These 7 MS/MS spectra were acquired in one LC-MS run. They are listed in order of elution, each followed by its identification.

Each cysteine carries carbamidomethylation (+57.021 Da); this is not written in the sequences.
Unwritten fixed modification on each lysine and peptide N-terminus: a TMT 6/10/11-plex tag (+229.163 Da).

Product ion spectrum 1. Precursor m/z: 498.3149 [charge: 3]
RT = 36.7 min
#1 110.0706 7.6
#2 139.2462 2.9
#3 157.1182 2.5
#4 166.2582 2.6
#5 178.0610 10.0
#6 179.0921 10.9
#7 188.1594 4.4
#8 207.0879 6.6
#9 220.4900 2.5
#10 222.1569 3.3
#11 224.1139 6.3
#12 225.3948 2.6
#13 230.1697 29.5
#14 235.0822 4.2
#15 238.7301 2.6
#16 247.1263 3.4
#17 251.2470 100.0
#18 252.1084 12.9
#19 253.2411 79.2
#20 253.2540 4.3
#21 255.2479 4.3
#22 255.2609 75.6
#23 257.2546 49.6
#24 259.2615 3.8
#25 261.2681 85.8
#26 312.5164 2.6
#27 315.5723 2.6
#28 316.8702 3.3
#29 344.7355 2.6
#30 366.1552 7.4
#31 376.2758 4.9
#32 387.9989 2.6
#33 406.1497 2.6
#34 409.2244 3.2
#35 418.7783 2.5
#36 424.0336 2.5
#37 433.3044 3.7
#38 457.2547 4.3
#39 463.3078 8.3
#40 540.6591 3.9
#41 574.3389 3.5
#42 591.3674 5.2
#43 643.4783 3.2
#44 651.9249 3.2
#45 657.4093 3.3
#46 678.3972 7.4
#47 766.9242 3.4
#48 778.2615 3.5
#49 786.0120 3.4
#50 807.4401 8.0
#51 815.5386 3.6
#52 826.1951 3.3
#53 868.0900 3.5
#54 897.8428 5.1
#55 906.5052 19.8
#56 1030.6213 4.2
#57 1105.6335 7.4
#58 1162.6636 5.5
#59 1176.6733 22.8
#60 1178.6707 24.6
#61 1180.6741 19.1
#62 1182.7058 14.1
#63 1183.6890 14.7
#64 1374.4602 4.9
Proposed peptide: KVESQSK, very likely
Peaks accounted for: intact tag at 230.1697, y6 at 906.5052, y2 at 463.3078, y5 at 807.4401, y4 at 678.3972, y3 at 591.3674, y1 at 376.2758, b5 at 1030.6213, b3 at 815.5386, y3-NH3 at 574.3389

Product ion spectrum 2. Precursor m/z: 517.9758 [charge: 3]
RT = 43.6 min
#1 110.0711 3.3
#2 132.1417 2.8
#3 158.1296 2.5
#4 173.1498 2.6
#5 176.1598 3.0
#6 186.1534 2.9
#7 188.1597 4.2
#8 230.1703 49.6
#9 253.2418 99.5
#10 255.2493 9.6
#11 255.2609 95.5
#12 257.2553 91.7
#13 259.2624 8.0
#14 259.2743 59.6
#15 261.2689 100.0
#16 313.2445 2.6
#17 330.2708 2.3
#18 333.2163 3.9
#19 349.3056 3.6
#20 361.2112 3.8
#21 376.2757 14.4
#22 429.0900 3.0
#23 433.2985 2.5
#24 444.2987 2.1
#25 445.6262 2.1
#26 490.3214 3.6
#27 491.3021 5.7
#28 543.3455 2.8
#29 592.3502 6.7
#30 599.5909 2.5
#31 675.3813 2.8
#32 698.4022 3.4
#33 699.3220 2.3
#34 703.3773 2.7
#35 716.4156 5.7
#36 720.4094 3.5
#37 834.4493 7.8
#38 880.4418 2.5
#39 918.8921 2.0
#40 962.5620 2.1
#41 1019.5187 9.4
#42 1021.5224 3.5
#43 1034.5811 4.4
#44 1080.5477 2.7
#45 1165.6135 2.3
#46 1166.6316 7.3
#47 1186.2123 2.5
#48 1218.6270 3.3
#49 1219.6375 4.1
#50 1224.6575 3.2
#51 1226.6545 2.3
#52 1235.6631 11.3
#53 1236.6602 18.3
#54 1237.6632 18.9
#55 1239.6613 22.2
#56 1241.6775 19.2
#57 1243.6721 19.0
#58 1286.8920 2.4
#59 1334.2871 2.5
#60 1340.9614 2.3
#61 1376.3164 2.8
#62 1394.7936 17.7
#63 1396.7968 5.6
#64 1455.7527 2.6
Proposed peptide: MKNQTDK, very likely
Peaks accounted for: intact tag at 230.1703, y1 at 376.2757, y5 at 834.4493, y3 at 592.3502, y2 at 491.3021, a1 at 333.2163, b1 at 361.2112, y4 at 720.4094, y4-NH3 at 703.3773

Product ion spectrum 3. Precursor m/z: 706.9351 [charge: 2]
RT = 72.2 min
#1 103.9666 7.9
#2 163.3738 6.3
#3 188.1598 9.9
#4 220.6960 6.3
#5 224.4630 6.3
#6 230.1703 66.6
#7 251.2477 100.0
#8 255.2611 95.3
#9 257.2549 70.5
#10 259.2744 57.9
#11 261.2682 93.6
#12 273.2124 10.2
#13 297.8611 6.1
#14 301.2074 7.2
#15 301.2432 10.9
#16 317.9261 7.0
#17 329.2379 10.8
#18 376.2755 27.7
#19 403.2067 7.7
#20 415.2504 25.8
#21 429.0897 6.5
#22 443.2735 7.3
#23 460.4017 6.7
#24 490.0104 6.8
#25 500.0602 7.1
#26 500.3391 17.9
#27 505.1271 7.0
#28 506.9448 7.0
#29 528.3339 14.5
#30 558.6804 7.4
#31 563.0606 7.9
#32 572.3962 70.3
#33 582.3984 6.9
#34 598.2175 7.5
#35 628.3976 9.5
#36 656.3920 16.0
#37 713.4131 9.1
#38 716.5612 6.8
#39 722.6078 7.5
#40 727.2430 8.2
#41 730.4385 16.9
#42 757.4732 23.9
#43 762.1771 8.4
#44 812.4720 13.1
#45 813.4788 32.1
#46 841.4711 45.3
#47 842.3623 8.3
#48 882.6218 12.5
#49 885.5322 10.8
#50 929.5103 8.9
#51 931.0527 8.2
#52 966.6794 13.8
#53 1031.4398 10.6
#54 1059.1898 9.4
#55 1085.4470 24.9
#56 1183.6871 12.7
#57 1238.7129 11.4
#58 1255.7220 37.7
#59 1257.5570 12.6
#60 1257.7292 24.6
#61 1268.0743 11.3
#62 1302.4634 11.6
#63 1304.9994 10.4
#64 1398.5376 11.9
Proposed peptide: ANLQGQPVK, near certain
Peaks accounted for: y3 at 572.3962, intact tag at 230.1703, b6 at 841.4711, a6 at 813.4788, y1 at 376.2755, b2 at 415.2504, y5 at 757.4732, a3 at 500.3391, b4 at 656.3920, b3 at 528.3339, y6 at 885.5322, a1 at 273.2124, a4 at 628.3976, b5 at 713.4131, y6^2+ at 443.2735, b1 at 301.2074

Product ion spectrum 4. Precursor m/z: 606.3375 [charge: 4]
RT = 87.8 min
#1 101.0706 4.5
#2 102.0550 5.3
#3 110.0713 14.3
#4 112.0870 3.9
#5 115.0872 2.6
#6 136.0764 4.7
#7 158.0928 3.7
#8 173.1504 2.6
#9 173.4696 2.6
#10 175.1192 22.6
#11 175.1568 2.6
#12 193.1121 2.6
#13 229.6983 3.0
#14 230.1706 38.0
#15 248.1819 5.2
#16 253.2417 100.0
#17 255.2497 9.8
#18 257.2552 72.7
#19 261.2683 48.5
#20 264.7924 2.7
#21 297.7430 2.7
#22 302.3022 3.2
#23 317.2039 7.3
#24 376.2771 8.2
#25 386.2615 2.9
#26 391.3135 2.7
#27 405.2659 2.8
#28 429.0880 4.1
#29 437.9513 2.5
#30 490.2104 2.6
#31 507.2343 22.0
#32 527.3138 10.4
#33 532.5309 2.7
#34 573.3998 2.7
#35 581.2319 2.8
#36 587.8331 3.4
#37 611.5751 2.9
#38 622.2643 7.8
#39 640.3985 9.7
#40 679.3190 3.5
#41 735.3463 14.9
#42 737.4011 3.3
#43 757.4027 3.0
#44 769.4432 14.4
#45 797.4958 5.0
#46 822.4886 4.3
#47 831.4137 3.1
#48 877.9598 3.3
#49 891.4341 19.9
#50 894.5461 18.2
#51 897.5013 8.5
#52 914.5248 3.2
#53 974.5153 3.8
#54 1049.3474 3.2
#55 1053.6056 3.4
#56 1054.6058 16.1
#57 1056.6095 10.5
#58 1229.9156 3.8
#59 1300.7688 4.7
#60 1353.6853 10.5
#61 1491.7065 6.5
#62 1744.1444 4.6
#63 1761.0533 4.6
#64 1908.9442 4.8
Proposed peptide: TGRLEQPYKGVIDCTAR, very likely
Peaks accounted for: intact tag at 230.1706, y1 at 175.1192, y4 at 507.2343, y8 at 891.4341, y6 at 735.3463, b5-NH3 at 769.4432, b3-NH3 at 527.3138, b4-NH3 at 640.3985, b6-NH3 at 897.5013, y5 at 622.2643, immonium E at 102.0550, immonium Y at 136.0764, immonium Q at 101.0706, immonium R-NH3 at 112.0870, y1-NH3 at 158.0928, b8^2+ at 587.8331, b6 at 914.5248, y4-NH3 at 490.2104

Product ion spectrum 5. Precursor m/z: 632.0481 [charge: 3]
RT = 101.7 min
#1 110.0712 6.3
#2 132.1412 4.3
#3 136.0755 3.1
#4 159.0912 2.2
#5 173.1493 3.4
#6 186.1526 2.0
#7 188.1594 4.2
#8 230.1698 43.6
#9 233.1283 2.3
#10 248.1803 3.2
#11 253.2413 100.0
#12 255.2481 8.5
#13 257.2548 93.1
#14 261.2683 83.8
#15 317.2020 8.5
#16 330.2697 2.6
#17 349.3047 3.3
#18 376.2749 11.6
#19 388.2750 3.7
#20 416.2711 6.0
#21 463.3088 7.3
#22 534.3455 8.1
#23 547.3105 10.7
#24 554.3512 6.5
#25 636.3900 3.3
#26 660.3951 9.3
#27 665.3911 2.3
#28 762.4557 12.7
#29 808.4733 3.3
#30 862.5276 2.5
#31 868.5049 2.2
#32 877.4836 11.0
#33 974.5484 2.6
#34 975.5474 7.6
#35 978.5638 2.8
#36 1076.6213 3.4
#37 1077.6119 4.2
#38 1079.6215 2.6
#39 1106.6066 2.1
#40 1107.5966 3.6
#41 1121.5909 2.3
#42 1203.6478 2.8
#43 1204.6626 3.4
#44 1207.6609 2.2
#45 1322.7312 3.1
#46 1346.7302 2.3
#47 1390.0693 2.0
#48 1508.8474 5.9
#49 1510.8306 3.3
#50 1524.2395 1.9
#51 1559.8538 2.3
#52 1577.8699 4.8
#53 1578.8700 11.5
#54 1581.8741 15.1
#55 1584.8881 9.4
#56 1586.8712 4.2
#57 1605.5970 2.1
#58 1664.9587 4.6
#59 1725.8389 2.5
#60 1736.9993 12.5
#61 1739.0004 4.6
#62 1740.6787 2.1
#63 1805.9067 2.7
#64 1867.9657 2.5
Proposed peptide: SVMIKDEVASK, very likely
Peaks accounted for: intact tag at 230.1698, y5 at 762.4557, y1 at 376.2749, y6 at 877.4836, b3 at 547.3105, b4 at 660.3951, b1 at 317.2020, y3 at 534.3455, y2 at 463.3088, b2 at 416.2711, a2 at 388.2750

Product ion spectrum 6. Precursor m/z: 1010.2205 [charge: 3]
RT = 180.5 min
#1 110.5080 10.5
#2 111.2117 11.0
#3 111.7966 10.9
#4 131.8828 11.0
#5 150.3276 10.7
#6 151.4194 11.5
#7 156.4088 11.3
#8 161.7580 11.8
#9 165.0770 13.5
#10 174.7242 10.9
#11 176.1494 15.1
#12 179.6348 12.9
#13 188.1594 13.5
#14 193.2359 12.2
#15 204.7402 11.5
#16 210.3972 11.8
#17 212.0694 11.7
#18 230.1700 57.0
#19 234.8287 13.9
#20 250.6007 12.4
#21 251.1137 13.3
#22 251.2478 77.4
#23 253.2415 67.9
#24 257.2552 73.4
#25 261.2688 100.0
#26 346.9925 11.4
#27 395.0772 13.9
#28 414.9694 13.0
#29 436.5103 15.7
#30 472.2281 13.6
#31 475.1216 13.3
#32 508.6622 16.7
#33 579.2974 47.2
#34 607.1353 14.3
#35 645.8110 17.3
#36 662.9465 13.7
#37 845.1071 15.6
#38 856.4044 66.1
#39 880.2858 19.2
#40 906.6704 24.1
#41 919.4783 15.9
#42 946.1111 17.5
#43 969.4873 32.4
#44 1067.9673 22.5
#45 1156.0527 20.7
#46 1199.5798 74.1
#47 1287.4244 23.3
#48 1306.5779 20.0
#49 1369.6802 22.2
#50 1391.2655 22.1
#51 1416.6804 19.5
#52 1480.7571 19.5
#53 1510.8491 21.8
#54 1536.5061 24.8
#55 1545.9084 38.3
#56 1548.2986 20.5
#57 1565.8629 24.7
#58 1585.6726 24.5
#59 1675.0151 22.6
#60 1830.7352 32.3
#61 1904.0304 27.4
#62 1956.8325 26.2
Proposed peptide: FSDYNITEVANPDSLKETLGK, very likely
Peaks accounted for: b8 at 1199.5798, b5 at 856.4044, intact tag at 230.1700, b3 at 579.2974, b6 at 969.4873, b10 at 1369.6802

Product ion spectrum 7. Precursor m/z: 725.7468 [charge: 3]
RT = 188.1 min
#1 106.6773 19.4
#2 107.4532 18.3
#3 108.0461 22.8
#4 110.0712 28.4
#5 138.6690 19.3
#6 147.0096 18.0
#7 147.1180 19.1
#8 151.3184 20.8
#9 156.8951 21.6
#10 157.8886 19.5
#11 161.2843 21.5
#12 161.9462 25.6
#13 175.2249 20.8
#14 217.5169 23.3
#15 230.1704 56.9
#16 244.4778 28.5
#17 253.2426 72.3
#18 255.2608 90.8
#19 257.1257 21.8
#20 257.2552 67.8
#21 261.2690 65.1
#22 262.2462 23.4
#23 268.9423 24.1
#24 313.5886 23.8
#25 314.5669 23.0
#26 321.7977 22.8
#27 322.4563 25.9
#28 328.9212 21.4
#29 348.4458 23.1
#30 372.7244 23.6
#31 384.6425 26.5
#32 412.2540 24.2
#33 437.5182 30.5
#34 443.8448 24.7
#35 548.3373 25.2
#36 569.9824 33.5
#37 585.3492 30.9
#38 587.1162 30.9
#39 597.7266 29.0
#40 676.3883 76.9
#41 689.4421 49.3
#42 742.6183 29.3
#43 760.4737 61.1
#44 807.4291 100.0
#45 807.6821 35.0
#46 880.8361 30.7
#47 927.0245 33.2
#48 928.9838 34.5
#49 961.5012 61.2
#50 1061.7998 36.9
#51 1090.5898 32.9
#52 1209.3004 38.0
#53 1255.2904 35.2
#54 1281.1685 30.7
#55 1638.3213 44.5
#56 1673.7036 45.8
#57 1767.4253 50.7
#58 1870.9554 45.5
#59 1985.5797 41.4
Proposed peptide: VFAEMPGVQQVAAEIK, very likely
Peaks accounted for: b5 at 807.4291, b4 at 676.3883, b7 at 961.5012, y5 at 760.4737, intact tag at 230.1704, y4 at 689.4421

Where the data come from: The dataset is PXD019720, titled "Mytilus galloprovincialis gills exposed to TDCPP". Species of origin: Mytilus galloprovincialis. Sample conditions: run type: fraction series; material: gills; mixed conditions: control, solvent control (acetone) and TDCPP 10 µg/L at 7 and 28 days; extract: high pH reversed-phase peptide fraction; fraction: fraction 6. Protein digestion was performed with trypsin. Acquisition instrument: LTQ Orbitrap Elite.